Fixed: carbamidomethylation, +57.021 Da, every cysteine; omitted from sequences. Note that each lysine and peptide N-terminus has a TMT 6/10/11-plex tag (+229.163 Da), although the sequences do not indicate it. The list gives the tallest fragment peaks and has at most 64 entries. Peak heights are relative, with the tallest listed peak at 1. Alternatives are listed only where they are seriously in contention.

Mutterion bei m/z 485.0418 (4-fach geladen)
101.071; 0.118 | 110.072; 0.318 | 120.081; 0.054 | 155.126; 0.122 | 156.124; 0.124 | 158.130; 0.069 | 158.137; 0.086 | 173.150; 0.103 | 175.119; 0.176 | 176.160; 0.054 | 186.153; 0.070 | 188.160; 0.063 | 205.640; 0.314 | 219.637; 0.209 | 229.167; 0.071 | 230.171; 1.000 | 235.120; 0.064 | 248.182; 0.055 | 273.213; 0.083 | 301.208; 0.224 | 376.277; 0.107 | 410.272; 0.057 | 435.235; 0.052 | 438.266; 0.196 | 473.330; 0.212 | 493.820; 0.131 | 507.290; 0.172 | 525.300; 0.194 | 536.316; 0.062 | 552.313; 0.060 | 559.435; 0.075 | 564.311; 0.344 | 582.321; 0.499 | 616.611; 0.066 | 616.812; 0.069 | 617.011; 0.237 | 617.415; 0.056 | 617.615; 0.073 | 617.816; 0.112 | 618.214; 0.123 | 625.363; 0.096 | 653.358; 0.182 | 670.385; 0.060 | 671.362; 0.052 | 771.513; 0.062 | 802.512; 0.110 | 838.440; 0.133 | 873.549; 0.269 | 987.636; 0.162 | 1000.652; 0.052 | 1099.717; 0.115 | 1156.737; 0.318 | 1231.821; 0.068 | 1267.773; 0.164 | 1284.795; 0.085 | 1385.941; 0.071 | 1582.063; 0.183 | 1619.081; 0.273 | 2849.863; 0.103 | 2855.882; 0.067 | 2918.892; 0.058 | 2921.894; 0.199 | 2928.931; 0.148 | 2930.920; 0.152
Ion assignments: 175.119 y1+, 802.512 y5+, 873.549 y6+, 493.820 y7++, 1099.717 y8+, 1156.737 y9+, 1284.795 y10+, 301.208 b1+, 438.266 b2+, 219.637 b2++, 525.300 b3+, 582.321 b4+, 653.358 b5+, 838.440 b7+, 1267.773 y10-NH3+, 507.290 b3-H2O+, 564.311 b4-H2O+, 273.213 a1+, 410.272 a2+, 625.363 a5+, 101.071 imm Q, 110.072 imm H, 230.171 whole tag
Candidate: AHSGAQGLLAAQKAR (99%)
Formula: C78[13C]8H147N25[15N]2O23
Calculated mass: 1936.1372 Da
Mass error: +0.4 ppm
Bonds covered: 11 of 14
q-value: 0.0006
Observed mass: 1936.138 Da
Order not shown by the fragments: A11-A14

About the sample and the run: Species: Homo sapiens. Sample conditions: strain: iPSC line with NKX2-1 GFP and SFTPC tdTomato reporters; material: iPSC-derived alveolar epithelial type 2 cells; genotype: doxycycline-inducible KRAS G12D in AAVS1; extract: whole proteome; tmt mix: doxycycline vs vehicle. Protease: trypsin. What were the spectra measured on? Q Exactive HF-X. Fragment peaks have been charge-reduced to 1+ wherever their charge could be determined.